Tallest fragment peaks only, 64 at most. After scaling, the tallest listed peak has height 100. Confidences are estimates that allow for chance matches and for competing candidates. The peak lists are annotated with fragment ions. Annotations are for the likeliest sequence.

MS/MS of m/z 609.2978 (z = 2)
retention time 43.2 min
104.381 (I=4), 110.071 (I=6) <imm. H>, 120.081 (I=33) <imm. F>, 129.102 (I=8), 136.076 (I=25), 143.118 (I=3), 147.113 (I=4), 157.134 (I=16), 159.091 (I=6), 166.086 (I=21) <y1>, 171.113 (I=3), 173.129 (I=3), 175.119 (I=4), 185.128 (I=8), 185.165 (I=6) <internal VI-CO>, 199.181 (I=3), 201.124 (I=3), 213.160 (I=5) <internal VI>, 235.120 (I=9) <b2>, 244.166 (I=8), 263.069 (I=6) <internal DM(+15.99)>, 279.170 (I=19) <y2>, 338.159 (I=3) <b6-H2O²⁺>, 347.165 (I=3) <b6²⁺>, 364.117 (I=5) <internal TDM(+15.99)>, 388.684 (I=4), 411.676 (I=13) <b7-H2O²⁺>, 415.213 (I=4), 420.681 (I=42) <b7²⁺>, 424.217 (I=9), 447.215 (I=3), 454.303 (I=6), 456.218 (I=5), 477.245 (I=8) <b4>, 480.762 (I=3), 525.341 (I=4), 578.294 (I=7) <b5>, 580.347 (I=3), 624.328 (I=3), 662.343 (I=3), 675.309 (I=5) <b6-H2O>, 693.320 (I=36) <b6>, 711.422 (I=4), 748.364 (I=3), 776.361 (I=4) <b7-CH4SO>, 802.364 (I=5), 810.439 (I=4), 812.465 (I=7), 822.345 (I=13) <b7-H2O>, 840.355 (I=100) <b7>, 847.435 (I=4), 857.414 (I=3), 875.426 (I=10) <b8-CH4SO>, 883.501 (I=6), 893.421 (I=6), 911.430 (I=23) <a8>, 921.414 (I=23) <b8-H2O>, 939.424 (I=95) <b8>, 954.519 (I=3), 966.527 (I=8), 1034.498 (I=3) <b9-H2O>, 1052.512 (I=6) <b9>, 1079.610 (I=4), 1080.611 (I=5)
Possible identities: {"HPELTDM(+15.99)VIF": "99%"}
Chemical formula: C55H84N12O17S | Cleavages seen: 7 of 9 | Observed mass: 1216.581 Da | Stretches of unproven order: H1-P2, E3-L4

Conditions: Enzyme: trypsin. Mass spectrometer Orbitrap Exploris 480, fragmentation HCD.